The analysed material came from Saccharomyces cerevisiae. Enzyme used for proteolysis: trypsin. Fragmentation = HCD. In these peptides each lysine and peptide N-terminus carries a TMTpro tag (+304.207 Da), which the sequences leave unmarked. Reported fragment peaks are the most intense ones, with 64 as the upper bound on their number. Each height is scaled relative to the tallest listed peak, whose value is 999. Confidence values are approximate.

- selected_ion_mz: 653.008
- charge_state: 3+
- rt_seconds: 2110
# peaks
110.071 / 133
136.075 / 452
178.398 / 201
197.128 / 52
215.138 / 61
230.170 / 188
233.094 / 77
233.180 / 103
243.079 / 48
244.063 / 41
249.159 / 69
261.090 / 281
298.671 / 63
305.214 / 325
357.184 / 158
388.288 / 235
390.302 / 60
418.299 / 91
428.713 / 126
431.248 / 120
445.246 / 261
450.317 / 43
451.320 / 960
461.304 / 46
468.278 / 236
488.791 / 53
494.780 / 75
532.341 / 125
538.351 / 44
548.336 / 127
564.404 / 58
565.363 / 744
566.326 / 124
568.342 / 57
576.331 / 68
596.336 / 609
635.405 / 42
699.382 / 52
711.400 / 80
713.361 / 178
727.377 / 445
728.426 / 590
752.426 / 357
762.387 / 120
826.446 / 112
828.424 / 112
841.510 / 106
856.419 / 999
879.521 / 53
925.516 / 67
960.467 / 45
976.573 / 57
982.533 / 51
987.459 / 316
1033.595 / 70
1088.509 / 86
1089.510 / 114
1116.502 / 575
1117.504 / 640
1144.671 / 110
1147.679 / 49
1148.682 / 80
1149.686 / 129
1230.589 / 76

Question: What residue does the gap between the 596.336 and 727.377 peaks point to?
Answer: The spacing of 131.041 matches methionine (M), whose residue mass is 131.040.

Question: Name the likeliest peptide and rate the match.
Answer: YQMEMEIYNK
Confidence in the match: confident, 99%

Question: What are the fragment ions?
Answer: 451.320 y1 | 565.363 y2 | 728.426 y3 | 841.510 y4 | 468.278 b1 | 596.336 b2 | 727.377 b3 | 856.419 b4 | 987.459 b5 | 1116.502 b6 | 548.336 y2-NH3 | 711.400 y3-NH3 | 568.342 a2 | 699.382 a3 | 828.424 a4 | 1088.509 a6 | 233.094 int. ME-CO | 243.079 int. ME-H2O | 261.090 int. ME | 136.075 Imm-Y | 305.214 tag ion | 1089.510 a6 13C | 1117.504 b6 13C

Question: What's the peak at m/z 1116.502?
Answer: mz=1116.502; ion=b6; description=the first 6 residues (YQMEME), charge 1+

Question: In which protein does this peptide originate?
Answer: Non-histone protein 10 (NHP10, Q03435), residues 150 to 159.

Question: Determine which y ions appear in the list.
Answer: y1, y2, y3 and y4.